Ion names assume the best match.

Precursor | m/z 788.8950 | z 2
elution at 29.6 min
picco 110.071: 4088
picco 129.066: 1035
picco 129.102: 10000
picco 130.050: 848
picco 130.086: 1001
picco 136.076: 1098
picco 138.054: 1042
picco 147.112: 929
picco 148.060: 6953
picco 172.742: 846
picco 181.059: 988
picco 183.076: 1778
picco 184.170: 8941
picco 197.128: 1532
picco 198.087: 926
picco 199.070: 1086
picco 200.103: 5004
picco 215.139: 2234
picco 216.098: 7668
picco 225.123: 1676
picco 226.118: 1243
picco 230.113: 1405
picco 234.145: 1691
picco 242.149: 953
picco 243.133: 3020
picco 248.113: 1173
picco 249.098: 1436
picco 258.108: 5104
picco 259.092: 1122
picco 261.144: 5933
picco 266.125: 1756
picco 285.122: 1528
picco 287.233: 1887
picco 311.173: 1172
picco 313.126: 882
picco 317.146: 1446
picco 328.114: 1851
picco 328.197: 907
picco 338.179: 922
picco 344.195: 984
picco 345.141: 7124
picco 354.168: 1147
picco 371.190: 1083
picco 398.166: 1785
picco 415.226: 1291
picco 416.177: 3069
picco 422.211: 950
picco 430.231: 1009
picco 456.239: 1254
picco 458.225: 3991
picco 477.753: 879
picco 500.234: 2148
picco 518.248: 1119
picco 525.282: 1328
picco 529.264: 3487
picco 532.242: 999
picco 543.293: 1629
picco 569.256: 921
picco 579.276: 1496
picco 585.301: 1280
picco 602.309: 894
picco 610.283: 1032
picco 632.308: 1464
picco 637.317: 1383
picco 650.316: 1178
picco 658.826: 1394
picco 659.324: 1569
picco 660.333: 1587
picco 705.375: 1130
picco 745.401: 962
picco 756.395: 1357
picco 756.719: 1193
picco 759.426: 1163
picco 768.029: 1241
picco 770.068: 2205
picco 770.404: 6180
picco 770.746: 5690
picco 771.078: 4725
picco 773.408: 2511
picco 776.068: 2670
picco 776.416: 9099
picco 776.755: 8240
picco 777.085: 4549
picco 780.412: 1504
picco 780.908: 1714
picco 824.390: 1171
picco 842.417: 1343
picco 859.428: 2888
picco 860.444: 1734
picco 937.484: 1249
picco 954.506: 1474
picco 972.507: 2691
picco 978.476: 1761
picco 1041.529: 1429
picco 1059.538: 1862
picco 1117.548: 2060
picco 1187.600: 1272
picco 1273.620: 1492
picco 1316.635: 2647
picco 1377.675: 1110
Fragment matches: int SQE = 345.141, y(1) = 148.060, y(2) = 261.144, b(2) = 200.103, int ISQE = 458.225, y(2)-H2O = 243.133, b(8) = 859.428, b(9) = 972.507, b(12) = 1316.635, y(4)-H2O = 500.234, b(10) = 1059.538, b(2)-NH3 = 183.076, b(5) = 543.293, b(12)++ iso1 = 659.324, b(9)-H2O = 954.506, int QST = 317.146, b(10)-H2O = 1041.529, b(12)++ = 658.826, b(5)-H2O = 525.282, b(4) = 415.226, b(11)-H2O++ = 585.301, b(11) = 1187.600, b(12)-NH3++ = 650.316, b(3)-NH3 = 311.173, y(4) = 518.248, y(12) = 1377.675, int QEL = 371.190, int STQI = 430.231, int QKS = 344.195, b(3) = 328.197, b(9)-H2O++ = 477.753, y(1)-H2O = 130.050
Possible identities: {"AQKSQSTQISQELE": "99%"}
Modifications: none | Chemical formula: C64H109N19O27 | Mass error: +0.9 ppm | Explained intensity: 31% | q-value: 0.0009 | Order not shown by the fragments: A1-Q2, S6-Q8

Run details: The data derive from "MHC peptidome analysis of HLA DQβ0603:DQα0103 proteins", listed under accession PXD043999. The sample originates from Homo sapiens. HLA class II DQB1*06:03:DQA1*01:03 proteins were purified from two EBV-transformed B cell lines and their bound peptides were identified by LC-MS/MS. The question is which HLA class I derived peptides are presented, in a line strongly reactive to a patient serum versus a weakly reactive one. Recorded for this sample: material: EBV-transformed B cell line, HLA-DQ peptidome. No protease was added before measurement. The spectra come from Q Exactive, and fragmentation was by HCD.